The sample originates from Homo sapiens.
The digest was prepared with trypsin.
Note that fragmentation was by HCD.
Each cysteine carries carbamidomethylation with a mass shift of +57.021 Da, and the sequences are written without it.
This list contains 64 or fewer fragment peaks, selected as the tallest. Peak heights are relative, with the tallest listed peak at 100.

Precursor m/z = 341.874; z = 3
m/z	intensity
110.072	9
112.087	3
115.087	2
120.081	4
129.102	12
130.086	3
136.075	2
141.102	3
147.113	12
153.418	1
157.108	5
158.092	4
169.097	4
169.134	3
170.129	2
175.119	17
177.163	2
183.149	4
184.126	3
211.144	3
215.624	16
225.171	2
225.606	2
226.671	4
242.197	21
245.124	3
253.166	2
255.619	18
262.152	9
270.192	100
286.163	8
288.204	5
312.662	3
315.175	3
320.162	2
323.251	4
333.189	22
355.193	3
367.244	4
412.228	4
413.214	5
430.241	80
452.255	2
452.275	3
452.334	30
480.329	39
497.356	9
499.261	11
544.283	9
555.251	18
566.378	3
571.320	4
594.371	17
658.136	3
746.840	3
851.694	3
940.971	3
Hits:
- RIPINPASR: confident
PTMs: none; Intensity explained: 72%; Bonds covered: 7 of 8; Protein: eIF-2-alpha kinase GCN2 (EIF2AK4, Q9P2K8); Position in protein: 620-628; Measured neutral mass: 1022.600 Da; Order not shown by the fragments: R1-I2
Interpreted peaks: 175.119 [y1], 262.152 [y2], 333.189 [y3], 430.241 [y4], 215.624 [y4²⁺], 544.283 [y5], 270.192 [b2], 367.244 [b3], 184.126 [b3²⁺], 480.329 [b4], 594.371 [b5], 157.108 [y1-H2O], 158.092 [y1-NH3], 245.124 [y2-NH3], 315.175 [y3-H2O], 412.228 [y4-H2O], 413.214 [y4-NH3], 253.166 [b2-NH3], 242.197 [a2], 452.334 [a4], 566.378 [a5], 141.102 [internal PA-CO], 169.097 [internal PA], 183.149 [internal IP-CO], 211.144 [internal IP], 112.087 [R-NH3 immonium]